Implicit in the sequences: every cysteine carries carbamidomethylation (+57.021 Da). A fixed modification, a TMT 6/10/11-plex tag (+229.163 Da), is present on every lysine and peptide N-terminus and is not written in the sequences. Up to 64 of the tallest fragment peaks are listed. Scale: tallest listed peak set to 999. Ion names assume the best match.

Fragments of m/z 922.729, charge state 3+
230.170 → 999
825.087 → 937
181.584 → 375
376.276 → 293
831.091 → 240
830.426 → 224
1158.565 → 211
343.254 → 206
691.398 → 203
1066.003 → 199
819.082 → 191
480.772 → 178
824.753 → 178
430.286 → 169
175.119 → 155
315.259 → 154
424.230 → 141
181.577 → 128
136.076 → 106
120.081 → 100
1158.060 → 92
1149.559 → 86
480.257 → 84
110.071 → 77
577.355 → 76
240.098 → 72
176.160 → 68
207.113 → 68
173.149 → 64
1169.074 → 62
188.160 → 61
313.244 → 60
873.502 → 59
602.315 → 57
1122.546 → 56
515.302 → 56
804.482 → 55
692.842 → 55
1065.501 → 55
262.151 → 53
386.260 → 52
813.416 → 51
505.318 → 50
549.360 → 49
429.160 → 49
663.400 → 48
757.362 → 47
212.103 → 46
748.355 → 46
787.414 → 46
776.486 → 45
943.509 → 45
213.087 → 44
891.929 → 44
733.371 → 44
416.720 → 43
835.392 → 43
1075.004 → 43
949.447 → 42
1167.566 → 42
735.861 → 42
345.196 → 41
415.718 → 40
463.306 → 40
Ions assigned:
- y1, 175.119
- y2, 262.151
- y4, 480.257
- y7++, 424.230
- y8++, 480.772
- y10++, 602.315
- b1, 343.254
- b2, 430.286
- b3, 577.355
- b4, 691.398
- b5, 804.482
- y6-NH3, 733.371
- y7-NH3, 830.426
- y7-NH3++, 415.718
- y8-NH3, 943.509
- b6-H3PO4, 873.502
- a1, 315.259
- a3, 549.360
- a4, 663.400
- a5, 776.486
- Imm-F, 120.081
- whole tag, 230.170
Peptide candidates:
  ISFNLS(+79.97)ES(+79.97)ES(+79.97)NELPNRAFSR, 95%
Modified residues: phosphorylation on S6, phosphorylation on S8 and phosphorylation on S10
Chemical formula: C106[13C]4H176N30[15N]O46P3
Intensity explained: 41%
Bond coverage: 11 of 19
Species: Plasmodium falciparum
Measured neutral mass: 2765.165 Da
Order not shown by the fragments: S6-S10, N11-E12, P14-R16, A17-F18

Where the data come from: Organism(s): Plasmodium falciparum 3D7. Peptides were generated by digestion with trypsin. Fragmentation by HCD; spectra measured on Orbitrap Eclipse.